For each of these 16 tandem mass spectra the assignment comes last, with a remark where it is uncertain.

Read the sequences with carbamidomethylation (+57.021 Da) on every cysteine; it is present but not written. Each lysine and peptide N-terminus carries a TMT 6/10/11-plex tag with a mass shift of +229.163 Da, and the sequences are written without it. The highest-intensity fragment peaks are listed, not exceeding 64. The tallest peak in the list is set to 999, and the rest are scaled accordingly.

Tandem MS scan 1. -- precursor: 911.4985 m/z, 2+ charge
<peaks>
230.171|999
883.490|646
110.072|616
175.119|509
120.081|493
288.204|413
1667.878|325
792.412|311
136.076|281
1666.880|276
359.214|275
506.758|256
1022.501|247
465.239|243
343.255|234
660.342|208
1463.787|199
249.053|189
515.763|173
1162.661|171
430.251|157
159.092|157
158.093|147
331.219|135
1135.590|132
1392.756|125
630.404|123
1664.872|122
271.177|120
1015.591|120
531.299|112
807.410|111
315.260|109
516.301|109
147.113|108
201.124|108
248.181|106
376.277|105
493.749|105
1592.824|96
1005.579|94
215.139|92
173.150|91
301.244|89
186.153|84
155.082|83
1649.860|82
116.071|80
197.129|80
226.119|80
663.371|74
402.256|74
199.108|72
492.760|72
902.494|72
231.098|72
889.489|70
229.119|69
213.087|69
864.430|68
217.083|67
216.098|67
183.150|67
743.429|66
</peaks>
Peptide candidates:
#1 EATEFGTGILTNALR (high, 99%)
Theoretical neutral mass: 1820.9835 Da
Observed mass: 1820.982 Da
Residues whose order the peaks leave open: T7-G8, L10-A13
Ion assignments: 120.08 (immonium F), 158.09 (y1-NH3), 175.12 (y1), 216.10 (int. GTG), 230.17 (whole tag), 271.18 (y2-NH3), 288.20 (y2), 331.22 (a1), 359.21 (b1), 402.26 (a2), 430.25 (b2), 531.30 (b3), 660.34 (b4), 807.41 (b5), 864.43 (b6), 902.49 (prec-H2O^2), 1015.59 (y10), 1022.50 (b8), 1135.59 (b9), 1162.66 (y11), 1392.76 (y13)

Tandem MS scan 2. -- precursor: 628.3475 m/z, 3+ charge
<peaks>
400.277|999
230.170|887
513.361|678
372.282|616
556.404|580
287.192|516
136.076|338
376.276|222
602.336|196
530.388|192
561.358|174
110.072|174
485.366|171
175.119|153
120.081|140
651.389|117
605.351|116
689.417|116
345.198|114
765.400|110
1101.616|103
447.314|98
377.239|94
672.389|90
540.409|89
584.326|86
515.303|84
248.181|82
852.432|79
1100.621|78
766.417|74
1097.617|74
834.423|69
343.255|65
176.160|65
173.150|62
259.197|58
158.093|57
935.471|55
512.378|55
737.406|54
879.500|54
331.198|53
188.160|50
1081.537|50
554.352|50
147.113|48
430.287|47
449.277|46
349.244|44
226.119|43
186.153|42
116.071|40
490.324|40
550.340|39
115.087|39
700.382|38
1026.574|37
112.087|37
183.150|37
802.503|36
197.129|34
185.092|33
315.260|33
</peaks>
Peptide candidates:
#1 DGLSYSTQIQNAK (high, 99%)
Theoretical neutral mass: 1882.0202 Da
Observed mass: 1882.021 Da
Residues whose order the peaks leave open: G2-L3, T7-Q8
Ion assignments: 136.08 (immonium Y), 230.17 (whole tag), 345.20 (b1), 376.28 (y1), 430.29 (y2-NH3), 447.31 (y2), 515.30 (b3), 561.36 (y3), 584.33 (b4-H2O), 602.34 (b4), 672.39 (y4-NH3), 689.42 (y4), 737.41 (a5), 765.40 (b5), 802.50 (y5), 834.42 (b6-H2O), 852.43 (b6), 935.47 (b7-H2O), 1081.54 (b8), 1100.62 (y8-H2O), 1101.62 (y8-NH3)

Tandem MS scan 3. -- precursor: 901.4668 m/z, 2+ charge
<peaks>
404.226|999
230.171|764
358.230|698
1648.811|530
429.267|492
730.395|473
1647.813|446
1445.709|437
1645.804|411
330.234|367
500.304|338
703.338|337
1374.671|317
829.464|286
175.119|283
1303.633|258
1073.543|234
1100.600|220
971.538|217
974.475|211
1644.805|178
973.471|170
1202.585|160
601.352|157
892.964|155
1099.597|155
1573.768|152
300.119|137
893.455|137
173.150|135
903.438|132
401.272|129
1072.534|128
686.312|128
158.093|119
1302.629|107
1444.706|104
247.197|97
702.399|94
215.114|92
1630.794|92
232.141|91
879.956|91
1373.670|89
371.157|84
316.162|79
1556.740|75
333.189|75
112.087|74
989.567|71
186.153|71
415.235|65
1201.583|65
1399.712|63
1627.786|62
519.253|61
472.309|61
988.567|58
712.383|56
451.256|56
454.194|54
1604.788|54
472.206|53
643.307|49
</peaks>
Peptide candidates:
#1 QAATEVAAQPSDATGR (high, 99%)
Theoretical neutral mass: 1800.9169 Da
Observed mass: 1800.919 Da
Residues whose order the peaks leave open: P10-S11
Ion assignments: 112.09 (immonium R-NH3), 158.09 (y1-NH3), 175.12 (y1), 215.11 (y2-NH3), 230.17 (whole tag), 232.14 (y2), 300.12 (int. PSD), 316.16 (y3-NH3), 330.23 (a1), 333.19 (y3), 358.23 (b1), 371.16 (int. PSDA), 401.27 (a2), 404.23 (y4), 429.27 (b2), 472.21 (int. PSDAT), 472.31 (a3), 500.30 (b3), 519.25 (y5), 601.35 (b4), 643.31 (y13-NH3^2), 686.31 (y7-NH3), 702.40 (a5), 703.34 (y7), 712.38 (b5-H2O), 730.40 (b5), 829.46 (b6), 971.54 (b8), 973.47 (y10), 1072.53 (y11), 1099.60 (b9), 1201.58 (y12), 1302.63 (y13), 1373.67 (y14), 1444.71 (y15)

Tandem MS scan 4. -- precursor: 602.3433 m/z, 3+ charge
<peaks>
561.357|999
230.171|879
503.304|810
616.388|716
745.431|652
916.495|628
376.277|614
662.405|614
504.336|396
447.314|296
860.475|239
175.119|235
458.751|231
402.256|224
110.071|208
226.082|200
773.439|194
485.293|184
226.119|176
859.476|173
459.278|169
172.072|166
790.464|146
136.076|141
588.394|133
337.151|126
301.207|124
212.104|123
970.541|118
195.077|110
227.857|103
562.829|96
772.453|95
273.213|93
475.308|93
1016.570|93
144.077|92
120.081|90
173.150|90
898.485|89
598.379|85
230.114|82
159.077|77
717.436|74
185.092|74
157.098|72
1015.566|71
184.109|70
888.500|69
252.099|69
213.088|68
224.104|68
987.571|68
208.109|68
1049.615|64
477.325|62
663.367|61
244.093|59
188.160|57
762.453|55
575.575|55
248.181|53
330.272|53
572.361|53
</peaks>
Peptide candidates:
#1 ATTIENGVQTGGAK (high, 99%)
Theoretical neutral mass: 1804.0096 Da
Observed mass: 1804.008 Da
Residues whose order the peaks leave open: none
Ion assignments: 144.08 (int. NG-CO), 157.10 (int. GV), 159.08 (int. TG), 172.07 (int. NG), 212.10 (int. QT-H2O), 226.08 (int. EN-H2O), 230.11 (int. QT), 230.17 (whole tag), 244.09 (int. EN), 273.21 (a1), 301.21 (b1), 376.28 (y1), 402.26 (b2), 447.31 (y2), 475.31 (a3), 485.29 (b3-H2O), 503.30 (b3), 504.34 (y3), 561.36 (y4), 588.39 (a4), 598.38 (b4-H2O), 616.39 (b4), 662.41 (y5), 717.44 (a5), 745.43 (b5), 772.45 (y6-H2O), 773.44 (y6-NH3), 790.46 (y6), 859.48 (b6), 888.50 (a7), 898.49 (b7-H2O), 916.50 (b7), 987.57 (a8), 1015.57 (b8)

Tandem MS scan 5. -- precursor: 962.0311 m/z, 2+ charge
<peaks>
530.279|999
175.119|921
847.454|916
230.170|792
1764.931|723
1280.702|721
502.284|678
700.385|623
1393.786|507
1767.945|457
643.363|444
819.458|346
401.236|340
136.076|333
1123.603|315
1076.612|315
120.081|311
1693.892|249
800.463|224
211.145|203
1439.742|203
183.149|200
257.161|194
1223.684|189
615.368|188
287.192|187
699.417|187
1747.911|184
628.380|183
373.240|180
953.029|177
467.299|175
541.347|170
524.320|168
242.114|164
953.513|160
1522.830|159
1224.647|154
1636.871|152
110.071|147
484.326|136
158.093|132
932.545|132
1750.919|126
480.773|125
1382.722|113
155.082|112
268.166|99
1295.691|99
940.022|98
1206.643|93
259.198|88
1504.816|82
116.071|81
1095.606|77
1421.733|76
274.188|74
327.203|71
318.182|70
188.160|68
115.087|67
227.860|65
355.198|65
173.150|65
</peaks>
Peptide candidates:
#1 GNELGFLYTASGPLVR (high, 99%)
Theoretical neutral mass: 1922.0465 Da
Observed mass: 1922.048 Da
Residues whose order the peaks leave open: L7-Y8, P13-L14
Ion assignments: 120.08 (immonium F), 136.08 (immonium Y), 155.08 (int. GP), 158.09 (y1-NH3), 175.12 (y1), 183.15 (int. PL-CO), 211.15 (int. PL), 230.17 (whole tag), 242.11 (int. SGP), 257.16 (y2-NH3), 259.20 (a1), 268.17 (int. GPL), 274.19 (y2), 287.19 (b1), 318.18 (int. LGF), 355.20 (int. SGPL), 373.24 (a2), 401.24 (b2), 467.30 (y4-NH3), 484.33 (y4), 502.28 (a3), 524.32 (y5-NH3), 530.28 (b3), 541.35 (y5), 615.37 (a4), 628.38 (y6), 643.36 (b4), 699.42 (y7), 700.39 (b5), 800.46 (y8), 819.46 (a6), 847.45 (b6), 953.03 (prec-H2O^2), 953.51 (prec-NH3^2), 1076.61 (y10), 1095.61 (a8), 1123.60 (b8), 1206.64 (b9-H2O), 1223.68 (y11), 1224.65 (b9), 1280.70 (y12), 1295.69 (b10), 1382.72 (b11), 1393.79 (y13), 1421.73 (b12-H2O), 1439.74 (b12), 1504.82 (y14-H2O), 1522.83 (y14), 1636.87 (y15)

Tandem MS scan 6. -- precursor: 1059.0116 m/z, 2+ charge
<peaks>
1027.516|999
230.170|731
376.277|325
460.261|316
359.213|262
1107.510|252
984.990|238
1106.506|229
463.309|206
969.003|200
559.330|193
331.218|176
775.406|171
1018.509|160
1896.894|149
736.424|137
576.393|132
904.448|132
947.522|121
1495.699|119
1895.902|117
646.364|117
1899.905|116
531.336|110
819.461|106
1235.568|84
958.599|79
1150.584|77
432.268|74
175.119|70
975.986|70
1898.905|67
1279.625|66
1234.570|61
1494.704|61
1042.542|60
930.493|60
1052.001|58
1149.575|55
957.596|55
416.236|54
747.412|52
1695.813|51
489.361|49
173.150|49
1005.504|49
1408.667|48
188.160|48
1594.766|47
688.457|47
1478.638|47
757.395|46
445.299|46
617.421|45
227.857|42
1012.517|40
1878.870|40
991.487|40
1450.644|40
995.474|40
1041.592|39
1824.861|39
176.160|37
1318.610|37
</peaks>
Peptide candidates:
#1 ETVSEESDQM(ox)CLSK (high, 99%)
Theoretical neutral mass: 2116.0070 Da
Observed mass: 2116.009 Da
Residues whose order the peaks leave open: none
Ion assignments: 230.17 (whole tag), 331.22 (a1), 359.21 (b1), 376.28 (y1), 432.27 (a2), 445.30 (y2-H2O), 460.26 (b2), 463.31 (y2), 531.34 (a3), 559.33 (b3), 576.39 (y3), 646.36 (b4), 736.42 (y4), 747.41 (a5), 757.40 (b5-H2O), 775.41 (b5), 819.46 (y5-CH4SO), 904.45 (b6), 947.52 (y6-CH4SO), 991.49 (b7), 1106.51 (b8), 1107.51 (b8 isotope), 1149.58 (y8-CH4SO), 1150.58 (y8-CH4SO isotope), 1234.57 (b9), 1235.57 (b9 isotope), 1494.70 (y11-CH4SO)

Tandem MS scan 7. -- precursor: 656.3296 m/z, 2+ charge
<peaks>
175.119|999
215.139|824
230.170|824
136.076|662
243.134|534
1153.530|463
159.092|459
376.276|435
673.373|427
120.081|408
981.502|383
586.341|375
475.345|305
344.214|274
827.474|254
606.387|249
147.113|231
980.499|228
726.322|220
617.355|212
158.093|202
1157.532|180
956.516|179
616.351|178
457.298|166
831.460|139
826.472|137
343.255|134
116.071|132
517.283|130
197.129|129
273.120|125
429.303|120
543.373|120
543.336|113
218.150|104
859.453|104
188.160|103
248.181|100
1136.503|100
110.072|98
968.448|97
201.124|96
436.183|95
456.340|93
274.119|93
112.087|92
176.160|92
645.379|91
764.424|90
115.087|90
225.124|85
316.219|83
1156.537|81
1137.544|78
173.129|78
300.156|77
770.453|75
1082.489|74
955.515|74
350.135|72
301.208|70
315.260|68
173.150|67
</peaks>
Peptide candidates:
#1 NLESWYDR (high, 99%)
Theoretical neutral mass: 1310.6458 Da
Observed mass: 1310.645 Da
Residues whose order the peaks leave open: Y6-D7
Ion assignments: 112.09 (immonium R-NH3), 136.08 (immonium Y), 158.09 (y1-NH3), 159.09 (immonium W), 175.12 (y1), 230.17 (whole tag), 273.12 (y2-NH3), 316.22 (a1), 344.21 (b1), 429.30 (a2), 436.18 (y3-NH3), 457.30 (b2), 586.34 (b3), 645.38 (a4), 673.37 (b4), 726.32 (y5), 831.46 (a5), 859.45 (b5), 968.45 (y7), 1137.54 (b7)

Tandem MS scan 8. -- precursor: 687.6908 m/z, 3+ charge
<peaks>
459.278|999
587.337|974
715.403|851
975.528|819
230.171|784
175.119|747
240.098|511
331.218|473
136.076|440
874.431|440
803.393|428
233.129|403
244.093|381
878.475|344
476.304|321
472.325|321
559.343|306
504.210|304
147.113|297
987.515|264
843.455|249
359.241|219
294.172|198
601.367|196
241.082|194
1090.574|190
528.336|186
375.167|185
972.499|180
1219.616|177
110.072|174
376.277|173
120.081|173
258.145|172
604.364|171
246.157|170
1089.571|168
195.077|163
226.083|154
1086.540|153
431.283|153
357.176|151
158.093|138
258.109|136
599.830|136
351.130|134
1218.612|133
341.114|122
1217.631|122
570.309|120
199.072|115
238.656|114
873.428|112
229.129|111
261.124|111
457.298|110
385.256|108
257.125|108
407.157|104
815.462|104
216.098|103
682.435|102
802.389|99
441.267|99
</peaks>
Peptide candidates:
#1 TQQQQENPYNEIIAR (high, 99%)
Theoretical neutral mass: 2060.0490 Da
Observed mass: 2060.051 Da
Residues whose order the peaks leave open: Y9-N10
Ion assignments: 136.08 (immonium Y), 158.09 (y1-NH3), 175.12 (y1), 216.10 (int. EN-CO), 226.08 (int. EN-H2O), 229.13 (y2-NH3), 230.17 (whole tag), 233.13 (int. PY-CO), 240.10 (int. QE-H2O), 244.09 (int. EN), 246.16 (y2), 257.13 (int. QQ), 258.11 (int. QE), 261.12 (int. PY), 331.22 (b1), 357.18 (int. NEI), 359.24 (y3), 375.17 (int. NPY), 407.16 (int. YNE), 431.28 (a2), 441.27 (b2-H2O), 459.28 (b2), 472.33 (y4), 504.21 (int. ENPY), 559.34 (a3), 570.31 (b3-NH3), 587.34 (b3), 601.37 (y5), 815.46 (a5), 843.46 (b5), 878.48 (y7), 972.50 (b6), 975.53 (y8), 1086.54 (b7), 1089.57 (y9), 1090.57 (y9 isotope), 1218.61 (y10), 1219.62 (y10 isotope)

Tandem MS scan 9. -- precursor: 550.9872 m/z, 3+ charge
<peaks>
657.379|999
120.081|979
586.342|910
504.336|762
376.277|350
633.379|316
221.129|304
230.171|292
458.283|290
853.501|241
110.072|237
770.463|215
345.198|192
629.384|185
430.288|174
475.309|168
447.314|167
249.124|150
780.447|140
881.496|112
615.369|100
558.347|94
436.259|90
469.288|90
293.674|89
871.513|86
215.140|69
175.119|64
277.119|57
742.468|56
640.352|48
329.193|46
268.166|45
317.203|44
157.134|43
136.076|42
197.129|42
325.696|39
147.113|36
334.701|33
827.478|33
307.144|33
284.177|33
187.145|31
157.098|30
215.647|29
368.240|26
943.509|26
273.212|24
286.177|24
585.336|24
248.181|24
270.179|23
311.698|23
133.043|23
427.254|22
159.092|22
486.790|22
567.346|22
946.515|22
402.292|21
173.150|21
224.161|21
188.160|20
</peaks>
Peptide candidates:
#1 DIQAITFEGAK (high, 99%)
Theoretical neutral mass: 1649.9394 Da
Observed mass: 1649.940 Da
Residues whose order the peaks leave open: none
Ion assignments: 120.08 (immonium F), 187.15 (int. IT-CO), 197.13 (int. IT-H2O), 215.14 (int. IT), 215.65 (y2-NH3^2), 221.13 (int. TF-CO), 224.16 (y2^2), 230.17 (whole tag), 249.12 (int. TF), 268.17 (int. AIT-H2O), 277.12 (int. FE), 286.18 (int. AIT), 317.20 (a1), 345.20 (b1), 376.28 (y1), 430.29 (a2), 436.26 (y10^3), 447.31 (y2), 458.28 (b2), 504.34 (y3), 558.35 (a3), 586.34 (b3), 615.37 (y4-H2O), 629.38 (a4), 633.38 (y4), 640.35 (b4-NH3), 657.38 (b4), 742.47 (a5), 770.46 (b5), 780.45 (y5), 853.50 (b6-H2O), 871.51 (b6), 881.50 (y6)

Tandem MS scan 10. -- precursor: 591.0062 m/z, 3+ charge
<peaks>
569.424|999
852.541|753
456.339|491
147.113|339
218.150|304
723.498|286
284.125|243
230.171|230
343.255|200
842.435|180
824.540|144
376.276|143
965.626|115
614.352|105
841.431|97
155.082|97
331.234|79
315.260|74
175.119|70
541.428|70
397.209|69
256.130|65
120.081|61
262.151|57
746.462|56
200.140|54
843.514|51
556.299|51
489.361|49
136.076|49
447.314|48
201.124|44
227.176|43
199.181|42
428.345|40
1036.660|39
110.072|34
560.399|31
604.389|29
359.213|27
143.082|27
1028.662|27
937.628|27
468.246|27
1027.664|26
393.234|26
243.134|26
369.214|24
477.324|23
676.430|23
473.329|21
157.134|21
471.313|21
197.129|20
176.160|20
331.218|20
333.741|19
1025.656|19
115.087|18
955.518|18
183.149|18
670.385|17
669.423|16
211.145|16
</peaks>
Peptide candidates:
#1 YYIGDLAAADIK (fairly high, 90%)
Theoretical neutral mass: 1769.9969 Da
Observed mass: 1769.997 Da
Residues whose order the peaks leave open: I3-D5, L6-A7
Ion assignments: 136.08 (immonium Y), 230.17 (whole tag), 376.28 (y1), 393.23 (b1), 489.36 (y2), 556.30 (b2), 604.39 (y3), 746.46 (y5), 841.43 (b5)

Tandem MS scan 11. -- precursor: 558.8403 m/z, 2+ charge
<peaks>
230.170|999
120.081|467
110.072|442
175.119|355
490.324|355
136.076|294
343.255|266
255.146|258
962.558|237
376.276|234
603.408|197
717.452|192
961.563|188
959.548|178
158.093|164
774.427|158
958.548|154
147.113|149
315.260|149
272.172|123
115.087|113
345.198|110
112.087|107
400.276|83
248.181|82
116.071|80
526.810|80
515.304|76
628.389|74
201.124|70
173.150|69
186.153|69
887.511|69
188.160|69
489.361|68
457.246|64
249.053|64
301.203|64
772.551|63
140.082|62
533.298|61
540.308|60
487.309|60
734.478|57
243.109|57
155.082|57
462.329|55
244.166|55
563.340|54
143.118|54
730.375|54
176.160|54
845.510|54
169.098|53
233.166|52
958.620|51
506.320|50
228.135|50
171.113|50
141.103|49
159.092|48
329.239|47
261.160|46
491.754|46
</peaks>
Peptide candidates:
#1 LFINQPR (high, 99%)
Theoretical neutral mass: 1115.6654 Da
Observed mass: 1115.666 Da
Residues whose order the peaks leave open: none
Ion assignments: 112.09 (immonium R-NH3), 120.08 (immonium F), 158.09 (y1-NH3), 175.12 (y1), 230.17 (whole tag), 255.15 (y2-NH3), 272.17 (y2), 315.26 (a1), 343.26 (b1), 462.33 (a2), 490.32 (b2), 603.41 (b3), 717.45 (b4), 774.43 (y6), 845.51 (b5)

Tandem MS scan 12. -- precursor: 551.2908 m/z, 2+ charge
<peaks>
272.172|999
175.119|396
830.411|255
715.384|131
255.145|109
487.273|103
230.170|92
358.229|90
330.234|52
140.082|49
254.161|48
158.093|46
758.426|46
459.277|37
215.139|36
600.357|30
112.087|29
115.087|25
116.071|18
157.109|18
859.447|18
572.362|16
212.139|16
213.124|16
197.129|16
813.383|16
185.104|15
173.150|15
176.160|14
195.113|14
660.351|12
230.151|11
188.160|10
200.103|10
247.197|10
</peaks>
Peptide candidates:
#1 QELDDPR (medium, 70%)
#2 QEIDDPR (very low, 30%)
Observed mass: 1100.567 Da
Ion assignments under the best match: 112.09 (immonium R-NH3), 157.11 (y1-H2O), 158.09 (y1-NH3), 175.12 (y1), 230.17 (whole tag), 254.16 (y2-H2O), 255.15 (y2-NH3), 272.17 (y2), 330.23 (a1), 358.23 (b1), 459.28 (a2), 487.27 (b2), 572.36 (a3), 600.36 (b3), 715.38 (b4), 813.38 (b5-NH3), 830.41 (b5)

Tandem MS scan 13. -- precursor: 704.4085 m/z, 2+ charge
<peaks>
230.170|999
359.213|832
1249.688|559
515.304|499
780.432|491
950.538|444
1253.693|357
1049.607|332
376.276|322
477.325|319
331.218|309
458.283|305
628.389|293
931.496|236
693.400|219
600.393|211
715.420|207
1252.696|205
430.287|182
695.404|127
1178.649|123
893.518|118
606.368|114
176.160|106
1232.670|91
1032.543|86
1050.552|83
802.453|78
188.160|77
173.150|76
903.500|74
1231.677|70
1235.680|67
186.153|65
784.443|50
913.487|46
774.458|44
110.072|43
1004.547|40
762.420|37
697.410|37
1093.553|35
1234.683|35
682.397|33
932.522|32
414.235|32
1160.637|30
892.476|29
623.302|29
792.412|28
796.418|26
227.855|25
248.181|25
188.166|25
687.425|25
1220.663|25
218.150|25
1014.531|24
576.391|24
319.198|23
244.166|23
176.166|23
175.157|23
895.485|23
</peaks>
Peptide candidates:
#1 EVGISSETK (high, 99%)
Theoretical neutral mass: 1406.8023 Da
Observed mass: 1406.802 Da
Residues whose order the peaks leave open: none
Ion assignments: 230.17 (whole tag), 331.22 (a1), 359.21 (b1), 376.28 (y1), 430.29 (a2), 458.28 (b2), 477.33 (y2), 515.30 (b3), 600.39 (a4), 606.37 (y3), 628.39 (b4), 687.43 (a5), 693.40 (y4), 695.40 (prec-H2O^2), 697.41 (b5-H2O), 715.42 (b5), 762.42 (y5-H2O), 774.46 (a6), 780.43 (y5), 784.44 (b6-H2O), 802.45 (b6), 893.52 (y6), 903.50 (a7), 913.49 (b7-H2O), 931.50 (b7), 932.52 (y7-H2O), 950.54 (y7), 1004.55 (a8), 1014.53 (b8-H2O), 1032.54 (b8), 1049.61 (y8)

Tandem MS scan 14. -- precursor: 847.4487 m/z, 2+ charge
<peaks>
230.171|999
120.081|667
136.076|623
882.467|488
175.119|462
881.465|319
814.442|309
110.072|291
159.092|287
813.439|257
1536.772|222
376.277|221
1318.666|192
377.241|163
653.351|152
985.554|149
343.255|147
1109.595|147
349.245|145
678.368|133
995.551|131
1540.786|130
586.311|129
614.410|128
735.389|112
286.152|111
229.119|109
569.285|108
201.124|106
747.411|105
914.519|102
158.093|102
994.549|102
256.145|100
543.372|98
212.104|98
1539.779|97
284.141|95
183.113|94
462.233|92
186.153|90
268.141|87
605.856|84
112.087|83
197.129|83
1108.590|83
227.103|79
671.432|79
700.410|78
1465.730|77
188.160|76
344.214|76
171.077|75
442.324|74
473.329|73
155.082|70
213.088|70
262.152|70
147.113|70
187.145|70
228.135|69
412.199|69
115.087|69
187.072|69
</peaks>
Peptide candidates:
#1 FFELDINPWQR (high, 99%)
Theoretical neutral mass: 1692.8827 Da
Observed mass: 1692.883 Da
Residues whose order the peaks leave open: F2-E3, L4-D5, P8-Q10
Ion assignments: 112.09 (immonium R-NH3), 120.08 (immonium F), 158.09 (y1-NH3), 159.09 (immonium W), 175.12 (y1), 230.17 (whole tag), 286.15 (y2-NH3), 349.25 (a1), 377.24 (b1), 412.20 (int. PWQ), 569.29 (y4-NH3), 586.31 (y4), 653.35 (b3), 813.44 (y6), 881.47 (b5), 994.55 (b6), 1108.59 (b7)

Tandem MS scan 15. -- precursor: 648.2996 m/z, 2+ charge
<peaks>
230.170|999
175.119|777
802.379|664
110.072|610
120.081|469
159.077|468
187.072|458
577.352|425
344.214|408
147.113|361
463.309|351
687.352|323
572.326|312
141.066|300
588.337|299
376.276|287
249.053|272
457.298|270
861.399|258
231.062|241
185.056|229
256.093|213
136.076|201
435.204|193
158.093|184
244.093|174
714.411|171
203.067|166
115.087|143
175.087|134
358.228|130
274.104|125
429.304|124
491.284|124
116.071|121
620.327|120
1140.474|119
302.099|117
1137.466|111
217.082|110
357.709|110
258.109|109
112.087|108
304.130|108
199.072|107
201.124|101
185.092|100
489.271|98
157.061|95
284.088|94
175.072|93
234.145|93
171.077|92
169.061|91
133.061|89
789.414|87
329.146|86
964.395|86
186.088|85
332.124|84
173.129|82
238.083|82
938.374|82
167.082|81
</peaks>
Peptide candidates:
#1 QMQEDMER (fairly high, 90%)
Theoretical neutral mass: 1294.5849 Da
Observed mass: 1294.585 Da
Residues whose order the peaks leave open: Q3-D5, M6-E7
Ion assignments: 112.09 (immonium R-NH3), 158.09 (y1-NH3), 175.12 (y1), 230.17 (whole tag), 358.23 (b1), 435.20 (y3), 489.27 (b2), 861.40 (b5), 938.37 (y7)

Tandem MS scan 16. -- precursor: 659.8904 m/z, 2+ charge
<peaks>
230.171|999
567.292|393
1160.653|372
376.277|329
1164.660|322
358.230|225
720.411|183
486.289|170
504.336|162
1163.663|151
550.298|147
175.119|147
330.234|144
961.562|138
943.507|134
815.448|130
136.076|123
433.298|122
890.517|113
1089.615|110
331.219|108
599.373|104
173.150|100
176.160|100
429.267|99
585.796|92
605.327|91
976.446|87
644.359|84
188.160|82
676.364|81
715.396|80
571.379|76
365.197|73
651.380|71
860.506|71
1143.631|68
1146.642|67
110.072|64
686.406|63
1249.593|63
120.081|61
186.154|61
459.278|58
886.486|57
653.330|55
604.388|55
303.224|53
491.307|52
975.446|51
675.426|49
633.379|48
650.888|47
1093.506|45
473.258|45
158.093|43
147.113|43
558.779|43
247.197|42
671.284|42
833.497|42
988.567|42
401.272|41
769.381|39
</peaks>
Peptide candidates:
#1 QAGISEAGK (high, 99%)
Theoretical neutral mass: 1317.7658 Da
Observed mass: 1317.766 Da
Residues whose order the peaks leave open: none
Ion assignments: 230.17 (whole tag), 330.23 (a1), 358.23 (b1), 376.28 (y1), 401.27 (a2), 429.27 (b2), 433.30 (y2), 486.29 (b3), 504.34 (y3), 571.38 (a4), 599.37 (b4), 633.38 (y4), 650.89 (prec-H2O^2), 651.38 (prec-NH3^2), 686.41 (b5), 720.41 (y5), 815.45 (b6), 833.50 (y6), 886.49 (b7), 890.52 (y7), 943.51 (b8), 961.56 (y8)

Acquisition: The sample was sourced from Drosophila melanogaster. EdU pulse (about 10 min) or thymidine chase (30 min), formaldehyde fixation, click biotinylation, streptavidin capture; trypsin digestion, TMT10plex labelling, MudPIT LC-MS/MS on Exploris 480 (embryos) or Q Exactive HF (S2 cells), Proteome Discoverer search results. Sample details: extract: iPOND streptavidin pull-down of EdU-labelled nascent chromatin; multiplexed conditions: EdU pulse and thymidine chase replicates. Enzyme used for proteolysis: trypsin. The spectra were recorded with HCD fragmentation.